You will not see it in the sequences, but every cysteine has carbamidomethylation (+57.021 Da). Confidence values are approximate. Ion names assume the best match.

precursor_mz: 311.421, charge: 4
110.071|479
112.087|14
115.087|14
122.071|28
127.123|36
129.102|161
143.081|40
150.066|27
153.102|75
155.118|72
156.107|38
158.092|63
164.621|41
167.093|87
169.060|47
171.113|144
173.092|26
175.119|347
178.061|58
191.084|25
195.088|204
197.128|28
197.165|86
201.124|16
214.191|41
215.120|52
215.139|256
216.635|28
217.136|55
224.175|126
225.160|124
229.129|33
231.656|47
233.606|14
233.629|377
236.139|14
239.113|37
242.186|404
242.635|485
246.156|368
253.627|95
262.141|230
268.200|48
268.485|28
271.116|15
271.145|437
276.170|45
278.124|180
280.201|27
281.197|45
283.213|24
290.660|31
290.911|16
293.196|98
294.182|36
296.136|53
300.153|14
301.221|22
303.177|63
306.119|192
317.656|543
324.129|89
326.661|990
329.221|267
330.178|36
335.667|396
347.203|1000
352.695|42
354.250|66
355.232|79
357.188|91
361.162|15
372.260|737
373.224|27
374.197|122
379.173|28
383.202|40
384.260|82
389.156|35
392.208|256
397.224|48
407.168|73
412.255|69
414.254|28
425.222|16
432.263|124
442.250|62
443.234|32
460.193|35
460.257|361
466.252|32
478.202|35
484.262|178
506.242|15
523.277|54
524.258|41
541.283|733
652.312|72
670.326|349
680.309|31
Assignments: {"y1": 175.12, "y2": 246.16, "y3": 347.20, "y4": 484.26, "y4^2": 242.64, "y5": 541.28, "y5^2": 271.15, "y6": 670.33, "y6^2": 335.67, "y7^2": 392.21, "b2": 242.19, "b3": 329.22, "b4": 460.26, "y1-NH3": 158.09, "y2-NH3": 229.13, "y3-NH3": 330.18, "y4-H2O": 466.25, "y4-H2O^2": 233.63, "y5-H2O": 523.28, "y5-NH3": 524.26, "y5-H2O^2": 262.14, "y6-H2O": 652.31, "y6-H2O^2": 326.66, "y7-H2O^2": 383.20, "b2-H2O": 224.18, "b2-NH3": 225.16, "b3-H2O^2": 156.11, "b4-H2O": 442.25, "b4-NH3": 443.23, "a2": 214.19, "a3": 301.22, "a4": 432.26, "internal GH-CO": 167.09, "internal TA": 173.09, "internal GH": 195.09, "internal LS": 201.12, "internal HT": 239.11, "internal GHT-H2O": 278.12, "internal GHT": 296.14, "internal LEG": 300.15, "internal EGH-H2O": 306.12, "internal EGH": 324.13, "imm H": 110.07, "imm R-NH3": 112.09}
Proposed sequence: KLSMLEGHTAR
Match confidence: firm
Next best: n/a
Formula: C52H91N17O16S; Intensity explained: 70%; Taxon: Homo sapiens; Precursor neutral mass: 1241.655 Da; Residues the ladder does not order: K1-L2

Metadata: The sample was prepared from Homo sapiens. enzyme=trypsin. Precursor fragmentation: HCD.